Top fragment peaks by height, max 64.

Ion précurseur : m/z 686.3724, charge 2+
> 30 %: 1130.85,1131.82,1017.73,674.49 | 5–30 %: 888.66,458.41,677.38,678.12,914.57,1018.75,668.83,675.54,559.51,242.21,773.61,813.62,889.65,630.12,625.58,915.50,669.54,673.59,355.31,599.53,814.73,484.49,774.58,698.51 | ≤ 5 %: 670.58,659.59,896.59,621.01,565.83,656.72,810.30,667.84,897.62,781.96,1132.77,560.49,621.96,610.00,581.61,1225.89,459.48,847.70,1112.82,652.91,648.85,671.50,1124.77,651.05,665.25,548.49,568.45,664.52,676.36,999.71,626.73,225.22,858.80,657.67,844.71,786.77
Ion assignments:
1130.85: y(10)
1131.82: y(10) 13C
1017.73: y(9)
674.49: y(6)
888.66: y(8)
458.41: y(4)
677.38: precursor-H2O(2+)
914.57: b(8)
1018.75: y(9) 13C
675.54: y(6) 13C
559.51: y(5)
242.21: b(2)
773.61: y(7)
813.62: b(7)
889.65: y(8) 13C
630.12: y(11)(2+)
915.50: b(8) 13C
355.31: b(3)
599.53: b(5)
814.73: b(7) 13C
484.49: b(4)
774.58: y(7) 13C
698.51: b(6)
896.59: b(8)-H2O
560.49: y(5) 13C
1225.89: b(11)
459.48: y(4) 13C
1112.82: y(10)-H2O
1124.77: b(10)
999.71: y(9)-H2O
225.22: b(2)-NH3
Ranked matches: {"LQLEDVDTPLTK": "high, 99%"}
Chemical formula: C60H102N14O22
Theoretical neutral mass: 1370.7293 Da
Error: +0.7 ppm
Explained intensity: 76%
Cleavages seen: 10 of 11
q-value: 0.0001
Residues whose order the peaks leave open: P9-L10

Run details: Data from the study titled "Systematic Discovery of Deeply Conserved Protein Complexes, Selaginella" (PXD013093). The biological source of the sample is Selaginella moellendorffii. The sample: run type: fraction series; material: green tissue; extract: native protein extract, size exclusion chromatography; fraction: SEC fraction 20. Proteolytic enzyme: trypsin. Analysis was carried out on Orbitrap Fusion Lumos. Fragment tolerance: 0.5 m/z.